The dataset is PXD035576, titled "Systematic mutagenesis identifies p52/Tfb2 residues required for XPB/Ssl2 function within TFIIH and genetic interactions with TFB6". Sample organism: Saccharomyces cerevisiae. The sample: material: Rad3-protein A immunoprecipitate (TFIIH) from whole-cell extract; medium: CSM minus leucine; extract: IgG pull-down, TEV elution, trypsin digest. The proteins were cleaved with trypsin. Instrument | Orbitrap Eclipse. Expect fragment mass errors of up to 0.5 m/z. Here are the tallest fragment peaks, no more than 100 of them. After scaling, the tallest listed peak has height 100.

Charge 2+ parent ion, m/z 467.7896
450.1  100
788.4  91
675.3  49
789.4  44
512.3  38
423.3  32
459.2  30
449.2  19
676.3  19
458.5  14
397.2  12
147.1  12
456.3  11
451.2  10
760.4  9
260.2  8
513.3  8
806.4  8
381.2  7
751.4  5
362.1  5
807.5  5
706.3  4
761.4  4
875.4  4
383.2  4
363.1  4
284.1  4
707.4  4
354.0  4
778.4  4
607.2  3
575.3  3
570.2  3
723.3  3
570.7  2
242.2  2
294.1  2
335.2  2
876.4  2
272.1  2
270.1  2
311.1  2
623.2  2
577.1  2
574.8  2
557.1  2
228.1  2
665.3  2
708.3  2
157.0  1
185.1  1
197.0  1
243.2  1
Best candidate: RLIEYLK
Confidence: 99%
Mods: none | Formula: C44H75N11O11 | Matched intensity: 54% | Bonds covered: 5 of 6 | Protein: General transcription and DNA repair factor IIH helicase subunit XPD/RAD3 (RAD3, P06839) | Location: 337-343 | Observed mass: 933.565 Da | Stretches of unproven order: none
Peak annotations: y1 = 147.1, y2 = 260.2, y3 = 423.3, y6 = 778.4, b3 = 383.2, b4 = 512.3, b5 = 675.3, b6 = 788.4, y6-18 = 760.4, precursor-18^2+ = 458.5, b4 isotope = 513.3, b5 isotope = 676.3, b6 isotope = 789.4